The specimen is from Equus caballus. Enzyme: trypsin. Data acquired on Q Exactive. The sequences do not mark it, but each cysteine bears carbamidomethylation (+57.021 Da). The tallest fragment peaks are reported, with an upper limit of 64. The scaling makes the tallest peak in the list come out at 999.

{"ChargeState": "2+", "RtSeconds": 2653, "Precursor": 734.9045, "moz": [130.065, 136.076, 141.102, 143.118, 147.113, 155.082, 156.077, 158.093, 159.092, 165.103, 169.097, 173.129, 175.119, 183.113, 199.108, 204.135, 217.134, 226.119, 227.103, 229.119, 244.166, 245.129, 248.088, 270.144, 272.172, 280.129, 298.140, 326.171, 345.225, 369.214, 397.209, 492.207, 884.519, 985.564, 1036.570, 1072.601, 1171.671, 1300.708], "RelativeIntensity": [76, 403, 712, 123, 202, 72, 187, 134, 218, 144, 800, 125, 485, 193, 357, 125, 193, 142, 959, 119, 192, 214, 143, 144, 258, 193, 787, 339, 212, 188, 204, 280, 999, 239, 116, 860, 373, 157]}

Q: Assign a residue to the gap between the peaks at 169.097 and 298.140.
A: A gap of 129.043 fits glutamine (Q) with deamidation, residue mass 129.043.

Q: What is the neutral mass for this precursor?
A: Neutral mass = 2 × (m/z − 1.00728) = 1467.794 Da.

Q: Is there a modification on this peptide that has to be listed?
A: Yes. Modification list: deamidation on Q3.

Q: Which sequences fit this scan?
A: APQ[+0.9840]VSTPTLVEIGR
Reliability: 0.99

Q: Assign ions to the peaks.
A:
141.102: a2
158.093: y1-NH3
169.097: b2
175.119: y1
199.108: int(TP)
227.103: int(PQ[+0.9840])
229.119: int(Q[+0.9840]V)
270.144: a3
280.129: b3-H2O
298.140: b3
326.171: int(PQ[+0.9840]V)
345.225: y3
369.214: a4
397.209: b4
884.519: y8
985.564: y9
1072.601: y10
1171.671: y11
1300.708: y12

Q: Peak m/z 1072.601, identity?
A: The peak at m/z 1072.601 belongs to y10, i.e. the last 10 residues (STPTLVEIGR), charge 1+.